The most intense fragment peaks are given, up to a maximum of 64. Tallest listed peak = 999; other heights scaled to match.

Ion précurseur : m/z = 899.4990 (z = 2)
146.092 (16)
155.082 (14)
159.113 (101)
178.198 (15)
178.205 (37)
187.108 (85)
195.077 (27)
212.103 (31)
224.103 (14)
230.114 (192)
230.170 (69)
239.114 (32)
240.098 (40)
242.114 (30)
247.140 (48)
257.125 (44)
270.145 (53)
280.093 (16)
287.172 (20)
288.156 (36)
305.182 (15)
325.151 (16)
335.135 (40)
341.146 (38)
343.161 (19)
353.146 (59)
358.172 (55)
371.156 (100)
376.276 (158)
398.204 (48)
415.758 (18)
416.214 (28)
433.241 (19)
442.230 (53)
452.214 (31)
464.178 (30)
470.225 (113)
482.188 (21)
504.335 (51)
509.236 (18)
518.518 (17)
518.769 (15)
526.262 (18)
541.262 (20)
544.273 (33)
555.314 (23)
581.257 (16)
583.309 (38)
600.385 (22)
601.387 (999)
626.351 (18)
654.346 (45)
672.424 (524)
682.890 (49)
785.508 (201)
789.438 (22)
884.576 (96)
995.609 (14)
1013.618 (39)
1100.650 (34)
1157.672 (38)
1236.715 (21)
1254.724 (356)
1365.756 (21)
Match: SVTQQPGSEVIAPQK[TMT6plex] 99%
Chemical formula: C75[13C]4H133N20[15N]O26 | Monoisotopic mass: 1796.9835 Da | Precursor error: -0.0 ppm | Explained intensity: 82% | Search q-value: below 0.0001 | Source protein: Valine--tRNA ligase (Vars1, Q9Z1Q9) | Taxon: Mus musculus | Residues whose order the peaks leave open: S1-V2
Fragment ions: 601.387 [y3+], 672.424 [y4+], 1254.724 [y10+], 785.508 [y5+], 230.114 [int. TQ], 376.276 [y1+], 470.225 [int. PGSEV], 159.113 [a2+], 371.156 [int. PGSE], 884.576 [y6+], 187.108 [b2+], 230.170 [cleaved tag], 358.172 [int. TQQ], 270.145 [b3-H2O+], 504.335 [y2+], 682.890 [y11-H2O++], 398.204 [b4-H2O+], 257.125 [int. QQ], 1013.618 [y7+], 1157.672 [y9+], 583.309 [int. PGSEVI], 288.156 [b3+], 1100.650 [y8+], 544.273 [b5+], 212.103 [int. TQ-H2O], 242.114 [int. PGS], 416.214 [b4+], 1365.756 [y11-NH3+], 1236.715 [y10-H2O+], 526.262 [b5-H2O+], 155.082 [int. PG], 224.103 [int. PGS-H2O], 995.609 [y7-H2O+]

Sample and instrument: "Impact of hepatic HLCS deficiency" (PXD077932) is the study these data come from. Origin (species): Mus musculus. Study of how liver-specific loss of the biotin ligase Hlcs, which removes all biotin-dependent carboxylation, changes the liver proteome. Livers of 24 h fasted Hlcs floxed mice injected with eGFP (control) or iCre virus were pooled in one TMT 10-plex set and fractionated into 24 fractions. Experimental condition: run type: fraction series; material: liver; genotype: Hlcs floxed; time: 24 h fasted; tmt mix: eGFP-injected control and iCre-injected Hlcs liver knockout; fraction: 12. Digest: trypsin. Tandem mass spectra were obtained on Orbitrap Fusion Lumos by means of HCD fragmentation.